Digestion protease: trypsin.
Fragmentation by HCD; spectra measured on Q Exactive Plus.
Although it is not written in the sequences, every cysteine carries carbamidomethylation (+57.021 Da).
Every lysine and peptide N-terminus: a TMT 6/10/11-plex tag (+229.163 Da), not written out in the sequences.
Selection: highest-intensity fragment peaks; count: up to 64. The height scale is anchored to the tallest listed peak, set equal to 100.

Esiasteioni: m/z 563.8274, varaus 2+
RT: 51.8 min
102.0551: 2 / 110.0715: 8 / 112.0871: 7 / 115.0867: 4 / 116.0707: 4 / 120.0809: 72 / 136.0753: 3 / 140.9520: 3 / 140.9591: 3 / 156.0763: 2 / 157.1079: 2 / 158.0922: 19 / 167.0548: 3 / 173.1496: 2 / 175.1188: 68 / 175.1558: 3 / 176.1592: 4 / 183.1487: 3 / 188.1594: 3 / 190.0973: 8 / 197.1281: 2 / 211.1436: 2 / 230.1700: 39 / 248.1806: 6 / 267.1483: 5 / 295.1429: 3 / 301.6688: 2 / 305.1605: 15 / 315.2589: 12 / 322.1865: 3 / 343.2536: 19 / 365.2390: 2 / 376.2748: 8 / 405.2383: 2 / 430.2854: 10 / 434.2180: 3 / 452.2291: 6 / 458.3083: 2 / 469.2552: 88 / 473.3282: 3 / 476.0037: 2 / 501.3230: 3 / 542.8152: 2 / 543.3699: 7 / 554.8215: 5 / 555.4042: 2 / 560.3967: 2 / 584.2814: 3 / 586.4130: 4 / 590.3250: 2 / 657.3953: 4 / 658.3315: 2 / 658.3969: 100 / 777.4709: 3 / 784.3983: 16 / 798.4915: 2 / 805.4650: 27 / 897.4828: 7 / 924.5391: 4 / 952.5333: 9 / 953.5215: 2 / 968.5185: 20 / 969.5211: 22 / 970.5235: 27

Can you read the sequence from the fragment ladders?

The precursor ion at m/z 563.8274 carries charge 2+, so its neutral mass is 1125.640 Da.

y series, read from the C-terminus, starting from water plus a proton (19.018):
y1 175.1188: +156.1010 = R
y2 322.1865: +147.0677 = F
y3 469.2552: +147.0687 = F
y4 584.2814: +115.0262 = D
y6 784.3983: +200.1169 = a gap that fits L/I + S, or T + V (order open)
Last y ion to whole peptide (MH+): 342.25 = L/I with the terminal +229.16

b series (read from the N-terminus; start 1.007, a proton):
b1 343.2536: +342.2463 = L/I with the terminal +229.16
b2 430.2854: +87.0318 = S
b3 543.3699: +113.0845 = L/I
b4 658.3969: +115.0270 = D
b5 805.4650: +147.0681 = F
b6 952.5333: +147.0683 = F
What remains between the final b ion and the whole peptide (MH+, less water)? 156.10 = R

Assigned peptide LSLDFFR, theoretical mass 1125.639 Da. The ladders do not distinguish L from I.

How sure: confident
Ions assigned: imm(R-NH3) 112.0871, imm(F) 120.0809, y1-H2O 157.1079, y1-NH3 158.0922, y1 175.1188, tag ion 230.1700, internal-FF-CO 267.1483, internal-FF 295.1429, y2-NH3 305.1605, a1 315.2589, y2 322.1865, b1 343.2536, b2 430.2854, y3-NH3 452.2291, y3 469.2552, b3 543.3699, parent-H2O²⁺ 554.8215, y4 584.2814, b4 658.3969, a5 777.4709, y6 784.3983, b5 805.4650, a6 924.5391, b6 952.5333